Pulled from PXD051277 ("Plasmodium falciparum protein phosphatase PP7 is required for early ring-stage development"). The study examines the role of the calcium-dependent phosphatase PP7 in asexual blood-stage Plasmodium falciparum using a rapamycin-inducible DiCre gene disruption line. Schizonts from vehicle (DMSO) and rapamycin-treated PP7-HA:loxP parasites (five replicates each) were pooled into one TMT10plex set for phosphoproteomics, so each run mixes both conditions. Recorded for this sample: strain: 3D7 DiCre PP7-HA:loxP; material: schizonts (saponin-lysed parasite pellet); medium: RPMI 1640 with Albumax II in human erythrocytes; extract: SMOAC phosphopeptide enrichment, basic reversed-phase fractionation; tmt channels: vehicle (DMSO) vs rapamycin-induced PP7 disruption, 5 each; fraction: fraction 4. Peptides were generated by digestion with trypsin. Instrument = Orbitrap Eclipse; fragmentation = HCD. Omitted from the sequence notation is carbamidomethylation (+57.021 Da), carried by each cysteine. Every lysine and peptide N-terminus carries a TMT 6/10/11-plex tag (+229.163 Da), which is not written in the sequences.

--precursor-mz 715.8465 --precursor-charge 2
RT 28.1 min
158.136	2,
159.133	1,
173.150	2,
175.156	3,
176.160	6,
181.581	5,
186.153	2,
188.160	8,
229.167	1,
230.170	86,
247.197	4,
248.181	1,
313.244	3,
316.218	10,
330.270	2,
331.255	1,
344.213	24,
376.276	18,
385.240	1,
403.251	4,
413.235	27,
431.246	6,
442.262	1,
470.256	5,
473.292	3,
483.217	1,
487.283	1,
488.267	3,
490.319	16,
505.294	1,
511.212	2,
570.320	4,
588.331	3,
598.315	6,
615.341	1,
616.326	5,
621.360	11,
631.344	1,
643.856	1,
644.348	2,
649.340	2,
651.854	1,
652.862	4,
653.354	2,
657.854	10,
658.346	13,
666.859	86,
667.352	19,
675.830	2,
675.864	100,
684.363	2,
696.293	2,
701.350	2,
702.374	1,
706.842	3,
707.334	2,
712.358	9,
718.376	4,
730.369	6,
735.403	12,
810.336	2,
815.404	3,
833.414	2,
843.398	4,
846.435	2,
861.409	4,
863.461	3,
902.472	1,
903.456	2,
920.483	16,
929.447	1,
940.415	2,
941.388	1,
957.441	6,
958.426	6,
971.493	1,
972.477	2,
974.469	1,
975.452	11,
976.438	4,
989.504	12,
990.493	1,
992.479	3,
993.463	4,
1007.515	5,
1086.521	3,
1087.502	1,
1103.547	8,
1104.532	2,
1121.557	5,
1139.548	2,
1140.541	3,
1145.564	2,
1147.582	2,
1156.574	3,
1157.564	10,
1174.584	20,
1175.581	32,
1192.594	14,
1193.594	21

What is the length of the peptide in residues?
8 residues in total.

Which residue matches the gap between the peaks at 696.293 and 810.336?
Gap of 114.043 observed, consistent with residue mass 114.043 for asparagine (N).

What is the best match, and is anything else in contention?
  NS[Phospho]GQNMNK (prob. 0.99)

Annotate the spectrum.
376.276: y_1, 490.319: y_2, 621.360: y_3, 735.403: y_4, 863.461: y_5, 920.483: y_6, 344.213: b_1, 511.212: b_2, 696.293: b_4, 810.336: b_5, 473.292: y_2-NH3, 718.376: y_4-NH3, 846.435: y_5-NH3, 903.456: y_6-NH3, 989.504: y_7-H3PO4, 413.235: b_2-H3PO4, 470.256: b_3-H3PO4, 598.315: b_4-H3PO4, 712.358: b_5-H3PO4, 843.398: b_6-H3PO4, 957.441: b_7-H3PO4, 316.218: a_1, 483.217: a_2, 666.859: parent-H3PO4²⁺, 706.842: parent-H2O²⁺, 707.334: parent-NH3²⁺, 230.170: tag ion

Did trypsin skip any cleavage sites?
Count: 0.

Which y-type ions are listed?
y1, y2, y3, y4, y5 and y6.